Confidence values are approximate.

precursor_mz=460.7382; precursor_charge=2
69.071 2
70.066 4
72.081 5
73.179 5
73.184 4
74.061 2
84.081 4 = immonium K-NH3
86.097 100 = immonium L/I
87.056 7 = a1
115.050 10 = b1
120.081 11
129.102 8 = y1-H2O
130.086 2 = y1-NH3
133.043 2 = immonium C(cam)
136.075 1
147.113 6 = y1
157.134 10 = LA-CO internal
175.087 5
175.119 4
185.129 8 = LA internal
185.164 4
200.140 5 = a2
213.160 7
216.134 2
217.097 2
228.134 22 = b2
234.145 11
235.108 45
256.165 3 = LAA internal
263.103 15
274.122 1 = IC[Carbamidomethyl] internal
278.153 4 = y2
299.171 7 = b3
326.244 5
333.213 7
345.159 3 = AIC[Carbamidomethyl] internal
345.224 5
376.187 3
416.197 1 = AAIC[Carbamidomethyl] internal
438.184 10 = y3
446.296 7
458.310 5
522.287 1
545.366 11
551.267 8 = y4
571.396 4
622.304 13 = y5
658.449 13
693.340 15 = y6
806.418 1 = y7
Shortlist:
* [Carbamyl]-ALAAIC[Carbamidomethyl]MK | probable
Chemical formula: C38H69N11O11S2
Bonds covered: 7 of 7
From protein: Uncharacterized protein (NEMVEDRAFT_v1g244734, A7SEN9)
Measured neutral mass: 919.462 Da
Residues the ladder does not order: none

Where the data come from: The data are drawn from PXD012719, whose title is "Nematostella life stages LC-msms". In terms of species, the sample is from Nematostella vectensis. Protein digestion was performed with trypsin. MS used: Q Exactive. Peaks come from MaxQuant's processed lists, in which most multiply charged fragments are given as 1+.